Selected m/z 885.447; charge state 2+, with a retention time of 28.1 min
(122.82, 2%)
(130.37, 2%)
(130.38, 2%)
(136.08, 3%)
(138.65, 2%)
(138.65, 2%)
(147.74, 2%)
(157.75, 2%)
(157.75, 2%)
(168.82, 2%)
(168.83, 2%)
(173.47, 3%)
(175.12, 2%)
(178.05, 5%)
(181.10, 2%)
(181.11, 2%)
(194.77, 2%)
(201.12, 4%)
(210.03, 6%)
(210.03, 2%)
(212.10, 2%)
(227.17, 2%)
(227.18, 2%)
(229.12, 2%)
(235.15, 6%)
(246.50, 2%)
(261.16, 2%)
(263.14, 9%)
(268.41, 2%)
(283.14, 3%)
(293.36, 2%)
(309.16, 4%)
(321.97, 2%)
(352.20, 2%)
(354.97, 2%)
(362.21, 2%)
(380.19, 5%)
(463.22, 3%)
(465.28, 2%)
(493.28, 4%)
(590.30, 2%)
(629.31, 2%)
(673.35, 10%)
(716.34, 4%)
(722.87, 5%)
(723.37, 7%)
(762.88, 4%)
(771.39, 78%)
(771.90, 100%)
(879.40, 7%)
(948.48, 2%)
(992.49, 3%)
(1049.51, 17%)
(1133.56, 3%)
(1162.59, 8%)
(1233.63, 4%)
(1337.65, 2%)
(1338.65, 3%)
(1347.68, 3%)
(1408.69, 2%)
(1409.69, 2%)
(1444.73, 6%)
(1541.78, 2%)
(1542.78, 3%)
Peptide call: EVPPNALGLYSYYQR (confidence 0.99)
Modifications: none; Matched intensity: 74%; Bonds covered: 11 of 14; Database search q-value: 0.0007; Protein match: Glutamate synthase (NADPH) large chain (KsCSTR_24380, Q1Q3W5); Residues: 456-470; Observed mass: 1768.879 Da; Stretches of unproven order: E1-V2, Y12-Q14
Marked peaks: 136.08 [immonium Y], 175.12 [y1], 201.12 [a2], 212.10 [int. PN], 229.12 [b2], 283.14 [int. PNA], 309.16 [int. PPN], 380.19 [int. PPNA], 493.28 [int. PPNAL], 590.30 [b6-H2O], 629.31 [y4], 716.34 [y5], 722.87 [y12(2+)], 723.37 [y12(2+) 13C], 762.88 [y13-NH3(2+)], 771.39 [y13(2+)], 771.90 [y13(2+) 13C], 879.40 [y6], 992.49 [y7], 1049.51 [y8], 1162.59 [y9], 1233.63 [y10], 1347.68 [y11], 1444.73 [y12], 1541.78 [y13], 1542.78 [y13 13C]

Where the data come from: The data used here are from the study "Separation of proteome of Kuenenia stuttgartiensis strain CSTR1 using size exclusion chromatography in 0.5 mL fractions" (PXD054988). Source organism: Candidatus Kuenenia stuttgartensis. Conditions of this sample: run type: fraction series; strain: CSTR1; material: cell extract; extract: size exclusion fraction F4 (0.5 mL); fraction: F4. The digestion used trypsin. The mass spectrometer used was Orbitrap Fusion, with HCD as the fragmentation method.